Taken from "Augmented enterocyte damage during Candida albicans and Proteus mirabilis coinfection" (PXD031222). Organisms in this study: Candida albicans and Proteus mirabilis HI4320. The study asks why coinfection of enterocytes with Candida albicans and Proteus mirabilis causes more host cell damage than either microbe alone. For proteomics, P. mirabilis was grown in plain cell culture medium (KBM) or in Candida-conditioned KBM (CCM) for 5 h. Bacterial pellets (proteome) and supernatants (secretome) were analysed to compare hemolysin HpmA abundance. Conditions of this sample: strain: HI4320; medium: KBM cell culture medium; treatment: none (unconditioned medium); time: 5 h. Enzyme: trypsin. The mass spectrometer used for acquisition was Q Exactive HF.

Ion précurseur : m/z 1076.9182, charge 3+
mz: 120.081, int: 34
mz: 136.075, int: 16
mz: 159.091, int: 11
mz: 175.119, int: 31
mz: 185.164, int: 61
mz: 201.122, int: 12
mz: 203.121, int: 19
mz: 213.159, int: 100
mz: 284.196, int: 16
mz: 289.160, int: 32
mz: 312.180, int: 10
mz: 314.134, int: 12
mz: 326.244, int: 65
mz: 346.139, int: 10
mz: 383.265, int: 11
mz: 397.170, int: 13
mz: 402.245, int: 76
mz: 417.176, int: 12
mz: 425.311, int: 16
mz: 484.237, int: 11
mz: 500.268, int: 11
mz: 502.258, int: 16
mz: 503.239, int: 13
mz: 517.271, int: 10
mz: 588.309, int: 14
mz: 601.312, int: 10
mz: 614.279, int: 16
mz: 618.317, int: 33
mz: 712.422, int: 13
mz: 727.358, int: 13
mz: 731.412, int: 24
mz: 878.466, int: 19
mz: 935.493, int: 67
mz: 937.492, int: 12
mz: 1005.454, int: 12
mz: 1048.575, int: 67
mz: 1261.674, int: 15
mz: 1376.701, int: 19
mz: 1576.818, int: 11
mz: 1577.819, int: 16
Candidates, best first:
- VILVATDLTPSETAQLSLDNVLGFITDLGGR (high, 99%)
Precursor error: +1.2 ppm
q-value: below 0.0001
Peak annotations:
213.159 → b2
402.245 → y4
935.493 → y9
1048.575 → y10
326.244 → b3
185.164 → a2
120.081 → imm. F
618.317 → y6
289.160 → y3
175.119 → y1
878.466 → y8
1376.701 → y13
614.279 → internal PSETAQ
284.196 → internal LVA
1577.819 → y15 M+1
425.311 → b4
1261.674 → y12
712.422 → b7
201.122 → internal LS
314.134 → internal PSE
1576.818 → y15
517.271 → y5